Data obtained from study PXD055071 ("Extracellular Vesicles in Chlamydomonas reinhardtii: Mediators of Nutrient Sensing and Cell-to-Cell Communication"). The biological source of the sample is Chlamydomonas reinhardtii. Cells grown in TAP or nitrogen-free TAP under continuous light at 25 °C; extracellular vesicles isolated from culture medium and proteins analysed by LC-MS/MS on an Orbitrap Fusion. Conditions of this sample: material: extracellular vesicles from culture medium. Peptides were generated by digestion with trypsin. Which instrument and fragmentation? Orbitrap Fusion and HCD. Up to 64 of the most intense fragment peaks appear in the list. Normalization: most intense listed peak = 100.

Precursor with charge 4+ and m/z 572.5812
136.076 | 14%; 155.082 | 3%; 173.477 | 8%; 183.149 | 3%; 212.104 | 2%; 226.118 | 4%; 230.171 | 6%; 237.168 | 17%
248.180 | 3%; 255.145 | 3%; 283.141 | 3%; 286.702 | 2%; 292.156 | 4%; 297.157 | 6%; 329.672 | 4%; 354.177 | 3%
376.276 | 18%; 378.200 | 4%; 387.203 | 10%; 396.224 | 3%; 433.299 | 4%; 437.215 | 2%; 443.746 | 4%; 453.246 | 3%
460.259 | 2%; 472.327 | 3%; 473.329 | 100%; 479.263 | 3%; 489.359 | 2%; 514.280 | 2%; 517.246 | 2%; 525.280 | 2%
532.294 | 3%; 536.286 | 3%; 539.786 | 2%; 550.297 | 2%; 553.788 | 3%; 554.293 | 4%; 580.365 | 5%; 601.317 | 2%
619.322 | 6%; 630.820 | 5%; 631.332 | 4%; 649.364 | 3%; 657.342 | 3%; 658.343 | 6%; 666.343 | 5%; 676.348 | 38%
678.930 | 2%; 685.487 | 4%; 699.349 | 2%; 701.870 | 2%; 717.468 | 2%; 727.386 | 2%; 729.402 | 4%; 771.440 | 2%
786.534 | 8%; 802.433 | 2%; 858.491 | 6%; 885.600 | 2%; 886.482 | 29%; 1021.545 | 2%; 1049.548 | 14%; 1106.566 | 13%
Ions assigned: y1 376.276 | y2 473.329 | y2++ 237.168 | y3++ 286.702 | y4 685.487 | y5 786.534 | y6 885.600 | b4 532.294 | b5 619.322 | b6 676.348 | b8 886.482 | b9 1049.548 | b10 1106.566 | b4-H2O 514.280 | b5-H2O 601.317 | b6-H2O 658.343 | a8 858.491 | int(GP) 155.082 | int(GPG) 212.104 | int(PGA) 226.118 | int(GPGA) 283.141 | int(PGAA) 297.157 | int(PGAAV) 396.224 | imm. Y 136.076 | intact tag 230.171
Best candidate: [TMT6plex]-AGSSSGPLYGPGAAVTIVPK[TMT6plex]
Confidence in the match: 0.99
Molecular formula: C98[13C]8H173N23[15N]2O30; Precursor error: -1.4 ppm; Share of listed intensity explained: 71%; Backbone bonds with an ion: 12 of 19; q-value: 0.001; Observed mass: 2286.296 Da; Stretches of unproven order: A1-S4, P7-L8, P11-A14